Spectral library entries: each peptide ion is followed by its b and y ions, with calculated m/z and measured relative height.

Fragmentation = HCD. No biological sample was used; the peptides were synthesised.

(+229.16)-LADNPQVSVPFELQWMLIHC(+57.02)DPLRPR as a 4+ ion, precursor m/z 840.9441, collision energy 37
175.119|2 [y1]
272.172|9 [y2]
319.708|3 [y5^2]
343.254|5 [b1]
414.291|4 [b2]
525.767|2 [y8^2]
529.318|27 [b3]
638.410|66 [y5]
638.851|1 [y10^2]
643.361|100 [b4]
655.338|1 [y15^3]
704.371|3 [y11^2]
736.712|3 [y17^3]
740.414|2 [b5]
753.437|1 [y6]
797.411|6 [y12^2]
861.440|5 [y13^2]
868.473|20 [b6]
913.467|2 [y7]
917.982|9 [y14^2]
967.541|3 [b7]
982.503|7 [y15^2]
1050.526|4 [y8]
1054.573|4 [b8]
1056.037|6 [y16^2]
1104.564|89 [y17^2]
1153.641|2 [b9]
1154.098|5 [y18^2]
1163.610|1 [y9]
1197.614|24 [y19^2]
1247.148|12 [y20^2]
1276.694|1 [y10]
1311.178|1 [y21^2]

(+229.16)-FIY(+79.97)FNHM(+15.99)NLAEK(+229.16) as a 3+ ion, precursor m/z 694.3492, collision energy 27
376.276|53 [y1]
377.239|7 [b1]
475.763|13 [y6^2]
490.323|6 [b2]
505.318|47 [y2]
544.292|44 [y7^2]
566.265|70 [b6^2]
576.355|91 [y3]
639.783|82 [b7^2]
689.440|19 [y4]
696.804|70 [b8^2]
753.346|100 [b9^2]
788.865|30 [b10^2]
803.482|69 [y5]
853.386|30 [b11^2]
950.518|21 [y6]
994.464|31 [b5]
1131.523|9 [b6]

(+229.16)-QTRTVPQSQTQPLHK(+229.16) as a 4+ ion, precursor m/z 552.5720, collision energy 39
257.171|44 [y2^2]
313.713|3 [y3^2]
358.229|9 [b1]
358.716|4 [b4^2]
362.239|7 [y4^2]
376.276|100 [y1]
408.250|40 [b5^2]
456.777|10 [b6^2]
513.335|85 [y2]
520.806|48 [b7^2]
564.322|25 [b8^2]
626.419|14 [y3]
628.351|44 [b9^2]
678.875|24 [b10^2]
723.471|32 [y4]
742.905|19 [b11^2]
815.494|10 [b5]

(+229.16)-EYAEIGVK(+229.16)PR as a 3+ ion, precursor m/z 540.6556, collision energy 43
175.119|26 [y1]
272.172|41 [y2]
359.213|51 [b1]
393.263|9 [y5^2]
449.805|41 [y6^2]
522.276|51 [b2]
549.845|8 [y8^2]
593.313|61 [b3]
629.430|16 [y3]
631.377|33 [y9^2]
674.897|16 [b8^2]
722.356|100 [b4]
728.498|7 [y4]
785.519|45 [y5]
835.440|14 [b5]
892.461|37 [b6]
898.604|22 [y6]
991.530|10 [b7]
1027.646|11 [y7]
1098.683|18 [y8]
1261.747|8 [y9]

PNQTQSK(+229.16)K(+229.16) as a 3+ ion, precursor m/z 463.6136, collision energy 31
212.103|34 [b2]
340.162|12 [b3]
367.270|17 [y2^2]
376.276|70 [y1]
410.786|45 [y3^2]
474.816|66 [y4^2]
525.340|100 [y5^2]
589.369|86 [y6^2]
646.390|91 [y7^2]

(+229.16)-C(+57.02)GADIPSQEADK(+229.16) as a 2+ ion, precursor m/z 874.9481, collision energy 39
376.276|38 [y1]
390.201|12 [b1]
447.222|6 [b2]
491.303|7 [y2]
518.259|9 [b3]
562.340|11 [y3]
633.286|100 [b4]
691.382|6 [y4]
746.370|20 [b5]
819.441|2 [y5]
843.423|2 [b6]
906.473|4 [y6]
930.455|2 [b7]
1003.526|29 [y7]
1116.610|5 [y8]
1187.556|2 [b9]
1231.637|2 [y9]
1373.620|3 [b11]

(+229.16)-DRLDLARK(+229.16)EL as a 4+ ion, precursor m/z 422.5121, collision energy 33
132.102|7 [y1]
251.153|21 [b2^2]
345.197|15 [b1]
357.215|8 [b7^3]
365.208|72 [b4^2]
387.755|3 [y4^2]
421.750|12 [b5^2]
423.274|100 [y5^2]
448.284|26 [y9^3]
457.269|14 [b6^2]
479.816|79 [y6^2]
537.329|46 [y7^2]
593.871|17 [y8^2]
618.402|9 [y3]